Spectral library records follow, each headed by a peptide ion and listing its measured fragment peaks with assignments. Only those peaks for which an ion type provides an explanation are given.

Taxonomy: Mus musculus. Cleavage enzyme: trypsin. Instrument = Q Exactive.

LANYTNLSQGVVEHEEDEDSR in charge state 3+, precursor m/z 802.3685
	173.129(10) = internal LS-CO
	175.119(18) = y1
	185.129(40) = b2
	200.140(7) = internal NL-CO
	201.124(9) = internal LS
	216.098(27) = internal TN
	228.134(12) = internal NL
	250.118(37) = internal NY-CO
	262.152(100) = y2
	267.111(7) = internal EH
	278.112(7) = internal NY
	299.170(41) = b3
	506.222(27) = y4
	508.702(8) = y8++
	750.293(12) = y6
	808.349(32) = y14++
	808.844(44) = y14++ isotope
	879.339(23) = y7
	921.911(10) = y16++
	972.440(21) = y17++
	1016.395(37) = y8
	1145.434(35) = y9
	1244.510(35) = y10
	1615.706(9) = y14
Match confidence: 0.99